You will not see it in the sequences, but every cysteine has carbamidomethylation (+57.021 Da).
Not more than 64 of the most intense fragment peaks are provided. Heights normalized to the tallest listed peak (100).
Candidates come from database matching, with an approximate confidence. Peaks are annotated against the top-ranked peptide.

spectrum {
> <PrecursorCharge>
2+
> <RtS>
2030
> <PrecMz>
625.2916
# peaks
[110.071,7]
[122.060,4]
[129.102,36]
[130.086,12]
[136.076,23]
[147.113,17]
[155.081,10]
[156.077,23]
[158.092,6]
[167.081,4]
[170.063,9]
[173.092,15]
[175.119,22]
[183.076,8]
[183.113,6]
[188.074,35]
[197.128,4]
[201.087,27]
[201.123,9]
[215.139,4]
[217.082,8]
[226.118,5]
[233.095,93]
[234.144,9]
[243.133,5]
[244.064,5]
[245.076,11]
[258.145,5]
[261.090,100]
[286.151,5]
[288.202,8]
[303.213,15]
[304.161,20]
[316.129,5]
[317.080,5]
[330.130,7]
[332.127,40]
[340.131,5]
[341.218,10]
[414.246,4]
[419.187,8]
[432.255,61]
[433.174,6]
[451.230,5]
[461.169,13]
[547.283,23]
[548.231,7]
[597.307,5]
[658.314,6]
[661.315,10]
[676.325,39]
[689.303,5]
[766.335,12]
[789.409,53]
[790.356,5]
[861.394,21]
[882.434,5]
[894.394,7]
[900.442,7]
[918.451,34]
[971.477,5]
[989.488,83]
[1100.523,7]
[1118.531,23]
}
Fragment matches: 147.11 -> y1; 303.21 -> y2; 432.26 -> y3; 547.28 -> y4; 676.33 -> y5; 789.41 -> y6; 918.45 -> y7; 989.49 -> y8; 1118.53 -> y9; 261.09 -> b2; 332.13 -> b3; 461.17 -> b4; 129.10 -> y1-18; 130.09 -> y1-17; 414.25 -> y3-18; 658.31 -> y5-18; 900.44 -> y7-18; 971.48 -> y8-18; 1100.52 -> y9-18; 233.10 -> a2; 433.17 -> a4; 173.09 -> int EA-28; 183.08 -> int EA-18; 201.09 -> int EA; 215.14 -> int EL-28; 217.08 -> int ED-28; 243.13 -> int EL; 245.08 -> int ED; 286.15 -> int ER; 330.13 -> int EAE
Leading candidate: MEAELEDERK
Conf.: near certain
Modifications: none | Mass error: +2.4 ppm | Share of listed intensity explained: 70% | Observed mass: 1248.569 Da

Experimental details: This one is from Homo sapiens. Experimental condition: clinical group: histologically normal; time: adult; material: rectum; extract: basic reversed-phase peptide fractionation; method: basic reversed-phase fractionation, LTQ Orbitrap Elite; fraction: 08. Spectra were acquired by HCD fragmentation.